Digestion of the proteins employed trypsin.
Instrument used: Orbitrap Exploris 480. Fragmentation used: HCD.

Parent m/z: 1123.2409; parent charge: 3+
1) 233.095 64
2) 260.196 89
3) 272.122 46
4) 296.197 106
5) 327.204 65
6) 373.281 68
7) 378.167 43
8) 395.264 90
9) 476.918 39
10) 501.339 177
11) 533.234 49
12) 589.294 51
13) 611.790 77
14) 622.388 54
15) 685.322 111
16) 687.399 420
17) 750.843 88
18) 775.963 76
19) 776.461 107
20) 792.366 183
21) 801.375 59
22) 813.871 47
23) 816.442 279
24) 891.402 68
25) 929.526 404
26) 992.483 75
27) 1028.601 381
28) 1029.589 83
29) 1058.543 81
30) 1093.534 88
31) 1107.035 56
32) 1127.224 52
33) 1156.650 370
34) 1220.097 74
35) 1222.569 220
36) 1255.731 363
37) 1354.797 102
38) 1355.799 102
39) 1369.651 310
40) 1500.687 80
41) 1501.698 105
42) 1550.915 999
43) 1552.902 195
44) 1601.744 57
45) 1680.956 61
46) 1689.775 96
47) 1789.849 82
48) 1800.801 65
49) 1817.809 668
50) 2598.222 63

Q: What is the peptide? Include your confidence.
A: ERPFYGELTEFMTSEPVVVQVLEGEGAILK (confident)

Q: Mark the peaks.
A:
| m/z | ion |
|---|---|
| 233.095 | internal-MT |
| 260.196 | y2 |
| 296.197 | internal-PVV |
| 327.204 | internal-VVQ |
| 373.281 | y3 |
| 378.167 | internal-TEF |
| 395.264 | internal-PVVV |
| 501.339 | y5 |
| 611.790 | b10(2+) |
| 622.388 | internal-PVVVQV |
| 685.322 | b11(2+) |
| 687.399 | y7 |
| 750.843 | b12(2+) |
| 775.963 | y15(2+) |
| 776.461 | y15(2+) isotope |
| 792.366 | b13-18(2+) |
| 801.375 | b13(2+) |
| 816.442 | y8 |
| 929.526 | y9 |
| 992.483 | b8 |
| 1028.601 | y10 |
| 1093.534 | b9 |
| 1156.650 | y11 |
| 1220.097 | b21(2+) |
| 1222.569 | b10 |
| 1255.731 | y12 |
| 1354.797 | y13 |
| 1355.799 | y13 isotope |
| 1369.651 | b11 |
| 1500.687 | b12 |
| 1501.698 | b12 isotope |
| 1550.915 | y15 |
| 1601.744 | b13 |
| 1800.801 | b15-17 |
| 1817.809 | b15 |

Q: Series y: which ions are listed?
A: y2, y3, y5, y7, y8, y9, y10, y11, y12, y13 and y15.

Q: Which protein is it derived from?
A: Nucleoside diphosphate kinase (ndk, A1B2U9), residues 56 to 85.

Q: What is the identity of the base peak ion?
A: The peak at m/z 1550.915 is y15: the last 15 residues (PVVVQVLEGEGAILK), charge 1+.

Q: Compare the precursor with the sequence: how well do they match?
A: Against the calculated m/z of 1123.2425, the error is -1.4 ppm.